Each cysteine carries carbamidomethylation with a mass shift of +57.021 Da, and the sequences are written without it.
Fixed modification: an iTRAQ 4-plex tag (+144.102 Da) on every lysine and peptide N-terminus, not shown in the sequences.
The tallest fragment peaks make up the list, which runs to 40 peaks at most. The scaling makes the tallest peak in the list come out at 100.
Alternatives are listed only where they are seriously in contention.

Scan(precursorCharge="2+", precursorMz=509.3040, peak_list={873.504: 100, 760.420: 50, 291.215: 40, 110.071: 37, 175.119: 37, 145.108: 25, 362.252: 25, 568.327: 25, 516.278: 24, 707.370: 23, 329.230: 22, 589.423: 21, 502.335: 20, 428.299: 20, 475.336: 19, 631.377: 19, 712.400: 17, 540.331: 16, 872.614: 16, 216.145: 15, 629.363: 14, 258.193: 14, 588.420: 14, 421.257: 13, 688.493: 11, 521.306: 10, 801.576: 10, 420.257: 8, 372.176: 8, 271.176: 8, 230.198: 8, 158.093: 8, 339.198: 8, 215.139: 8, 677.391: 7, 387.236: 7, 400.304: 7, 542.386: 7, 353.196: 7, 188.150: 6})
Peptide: LEELTLR [99%]
Modified residues: only the fixed ones
Molecular formula: C42[13C]3H80N11[15N]O14
Calculated monoisotopic mass: 1016.5988 Da
Error: -5.3 ppm
Share of listed intensity explained: 34%
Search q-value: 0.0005
Observed mass: 1016.593 Da
Stretches of unproven order: T5-L6
Peak annotations:
mz,ion
175.119,y1
502.335,y4
631.377,y5
760.420,y6
258.193,b1
387.236,b2
516.278,b3
629.363,b4
158.093,y1-17
271.176,y2-17
712.400,b5-18
230.198,a1
372.176,int. EEL
145.108,tag ion

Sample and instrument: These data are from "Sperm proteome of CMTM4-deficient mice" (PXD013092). Species of origin: Mus musculus. The proteins were cleaved with trypsin. Instrument used: Q Exactive.